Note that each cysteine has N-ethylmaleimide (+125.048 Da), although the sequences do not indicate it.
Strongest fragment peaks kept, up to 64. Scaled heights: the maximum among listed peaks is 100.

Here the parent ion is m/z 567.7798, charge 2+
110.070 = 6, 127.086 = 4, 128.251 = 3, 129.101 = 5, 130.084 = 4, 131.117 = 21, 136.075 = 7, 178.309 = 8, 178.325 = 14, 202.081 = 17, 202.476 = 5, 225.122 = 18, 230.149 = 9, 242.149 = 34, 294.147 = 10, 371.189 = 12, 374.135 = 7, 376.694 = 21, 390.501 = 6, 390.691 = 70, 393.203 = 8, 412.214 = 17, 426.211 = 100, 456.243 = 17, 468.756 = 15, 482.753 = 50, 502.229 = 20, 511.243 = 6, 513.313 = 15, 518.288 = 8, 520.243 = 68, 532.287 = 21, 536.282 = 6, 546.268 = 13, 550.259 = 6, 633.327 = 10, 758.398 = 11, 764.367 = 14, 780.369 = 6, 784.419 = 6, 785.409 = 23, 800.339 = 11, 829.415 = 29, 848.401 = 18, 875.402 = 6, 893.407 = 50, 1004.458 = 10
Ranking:
#1 LQEMLPEM(ox)K (0.99)
Modified residues: oxidation on M8
Elemental formula: C48H83N11O16S2
Backbone bonds with an ion: 6 of 8
Peaks accounted for: 294.147 [y(2)], 520.243 [y(4)], 633.327 [y(5)], 764.367 [y(6)], 893.407 [y(7)], 511.243 [y(8)^2], 242.149 [b(2)], 371.189 [b(3)], 502.229 [b(4)], 129.101 [y(1)-H2O], 130.084 [y(1)-NH3], 230.149 [y(2)-CH4SO], 456.243 [y(4)-CH4SO], 829.415 [y(7)-CH4SO], 875.402 [y(7)-H2O], 225.122 [b(2)-NH3], 374.135 [internal PEM(ox)]

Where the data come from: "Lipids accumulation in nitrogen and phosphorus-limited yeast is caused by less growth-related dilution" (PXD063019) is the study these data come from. Species listed for the study: Yarrowia lipolytica and Rhodotorula toruloides. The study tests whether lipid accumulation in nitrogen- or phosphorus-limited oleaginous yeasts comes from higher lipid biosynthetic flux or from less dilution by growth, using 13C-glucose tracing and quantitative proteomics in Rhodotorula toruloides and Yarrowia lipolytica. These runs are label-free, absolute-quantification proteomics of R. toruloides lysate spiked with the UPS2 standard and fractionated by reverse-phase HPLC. The sample: strain: IFO0880; material: cells; method: label-free data-dependent acquisition, Orbitrap Fusion Lumos. The sample was digested using trypsin. Fragmentation was carried out by HCD.